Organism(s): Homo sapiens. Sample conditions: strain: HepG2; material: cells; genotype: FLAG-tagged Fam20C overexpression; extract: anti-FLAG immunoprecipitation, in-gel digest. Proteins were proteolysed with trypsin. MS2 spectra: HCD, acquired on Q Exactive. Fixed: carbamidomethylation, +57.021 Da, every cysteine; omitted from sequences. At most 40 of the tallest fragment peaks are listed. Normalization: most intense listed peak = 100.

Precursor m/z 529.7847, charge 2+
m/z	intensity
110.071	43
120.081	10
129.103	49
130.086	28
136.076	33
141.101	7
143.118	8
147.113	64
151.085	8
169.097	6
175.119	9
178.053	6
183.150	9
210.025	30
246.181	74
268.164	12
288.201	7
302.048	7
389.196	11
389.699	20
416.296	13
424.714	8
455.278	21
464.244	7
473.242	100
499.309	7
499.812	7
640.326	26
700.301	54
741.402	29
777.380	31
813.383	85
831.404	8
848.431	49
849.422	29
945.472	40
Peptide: LPAHTVGDVK and a sodium ion in place of a proton (+21.982 Da), position not fixed by the fragments
Estimated probability: 0.90
Lower-ranked matches: none found
From protein: Progranulin (GRN, P28799) | Location: 274-283 | Species: Homo sapiens | Neutral mass: 1057.555 Da
Annotated peaks: 110.071 [Imm-H], 129.103 [y1-H2O], 130.086 [y1-NH3], 141.101 [internal PA-CO], 147.113 [y1], 169.097 [internal PA], 183.150 [a2], 246.181 [y2], 389.196 [y7²⁺], 424.714 [y8²⁺], 473.242 [y9²⁺], 640.326 [y6], 777.380 [y7], 813.383 [b8], 831.404 [y8-NH3], 848.431 [y8], 945.472 [y9]